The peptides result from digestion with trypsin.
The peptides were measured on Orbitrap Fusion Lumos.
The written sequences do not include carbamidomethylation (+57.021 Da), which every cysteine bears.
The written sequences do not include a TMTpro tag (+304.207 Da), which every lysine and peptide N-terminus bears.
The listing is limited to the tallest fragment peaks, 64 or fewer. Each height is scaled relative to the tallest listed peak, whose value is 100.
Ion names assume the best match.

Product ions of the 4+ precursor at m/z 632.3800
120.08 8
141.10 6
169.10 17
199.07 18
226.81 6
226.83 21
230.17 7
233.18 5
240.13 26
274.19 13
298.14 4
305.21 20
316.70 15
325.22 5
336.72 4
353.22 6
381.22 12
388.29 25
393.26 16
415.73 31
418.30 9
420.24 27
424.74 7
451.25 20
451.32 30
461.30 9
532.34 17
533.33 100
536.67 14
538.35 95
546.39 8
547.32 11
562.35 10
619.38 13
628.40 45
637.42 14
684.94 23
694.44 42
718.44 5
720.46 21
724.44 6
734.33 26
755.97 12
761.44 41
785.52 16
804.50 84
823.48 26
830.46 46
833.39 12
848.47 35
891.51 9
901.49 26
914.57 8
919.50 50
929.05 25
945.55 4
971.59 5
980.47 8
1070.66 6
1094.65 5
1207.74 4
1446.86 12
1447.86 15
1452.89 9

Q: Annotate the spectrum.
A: 451.32 y1 +K, 538.35 y2 +S, 637.42 y3 +V, 694.44 y4 +G, 823.48 y5 +E, 628.40 y6^2 +K, 684.94 y7^2 +L, 720.46 y8^2 +A, 755.97 y9^2 +A, 804.50 y10^2 +P, 536.67 y10^3, 420.24 b1 +D, 533.33 b2 +L, 761.44 b4 +VE, 848.47 b5 +S, 919.50 b6 +A, 945.55 b13^2, 830.46 b5-H2O, 901.49 b6-H2O, 891.51 a6, 141.10 AP-CO internal, 169.10 AP internal, 240.13 APA internal, 353.22 PAAL internal, 546.39 LK internal, 562.35 KE internal, 619.38 KEG internal, 718.44 KEGV internal, 785.52 PAALK internal, 914.57 PAALKE internal, 305.21 cleaved tag

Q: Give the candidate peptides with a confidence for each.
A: {"DLVESAPAALKEGVSK": "99%"}

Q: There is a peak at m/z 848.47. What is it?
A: Peak at m/z 848.47, assigned b5: the first 5 residues (DLVES), charge 1+.